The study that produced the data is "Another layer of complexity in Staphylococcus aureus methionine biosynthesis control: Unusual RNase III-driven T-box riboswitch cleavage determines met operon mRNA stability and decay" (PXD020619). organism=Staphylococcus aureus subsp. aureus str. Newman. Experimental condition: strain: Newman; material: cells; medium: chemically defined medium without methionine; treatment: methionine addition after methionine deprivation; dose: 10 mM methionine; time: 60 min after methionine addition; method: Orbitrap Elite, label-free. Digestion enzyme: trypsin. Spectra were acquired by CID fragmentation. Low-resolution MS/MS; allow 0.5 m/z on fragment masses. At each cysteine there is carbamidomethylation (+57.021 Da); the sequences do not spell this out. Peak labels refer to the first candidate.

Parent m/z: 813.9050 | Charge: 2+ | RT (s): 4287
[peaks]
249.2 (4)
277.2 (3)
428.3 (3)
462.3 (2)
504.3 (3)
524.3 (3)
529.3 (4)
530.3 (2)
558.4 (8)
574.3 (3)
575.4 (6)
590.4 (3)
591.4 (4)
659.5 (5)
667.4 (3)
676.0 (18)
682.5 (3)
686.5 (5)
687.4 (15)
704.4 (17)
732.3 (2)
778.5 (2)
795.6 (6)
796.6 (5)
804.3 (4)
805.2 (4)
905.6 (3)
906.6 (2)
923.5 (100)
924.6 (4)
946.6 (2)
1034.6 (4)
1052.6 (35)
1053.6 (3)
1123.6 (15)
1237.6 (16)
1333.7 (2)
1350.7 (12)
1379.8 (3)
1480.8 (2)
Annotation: 524.3 = y(4) | 923.5 = y(8) | 462.3 = y(8)(2+) | 1052.6 = y(9) +E | 1123.6 = y(10) +A | 1237.6 = y(11) +N | 1350.7 = y(12) +L | 676.0 = y(12)(2+) | 277.2 = b(2) +YI | 504.3 = b(4) +LN | 575.4 = b(5) +A | 704.4 = b(6) +E | 1379.8 = b(12) | 1480.8 = b(13) +T | 905.6 = y(8)-H2O | 1034.6 = y(9)-H2O | 1333.7 = y(12)-NH3 | 558.4 = b(5)-NH3 | 686.5 = b(6)-H2O | 687.4 = b(6)-NH3 | 249.2 = a(2) | 924.6 = y(8) iso1 | 1053.6 = y(9) iso1
Top candidate: YILNAEPSNTFETK
Confidence in the match: 0.99
Next best: none close
Modified residues: none | Elemental formula: C73H111N17O25 | Error: +1.1 ppm | Intensity explained: 83% | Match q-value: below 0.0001 | Source protein: Uncharacterized protein (NWMN_0271, A0A0H3K9E4) | Protein's organism: Staphylococcus aureus | Observed mass: 1625.795 Da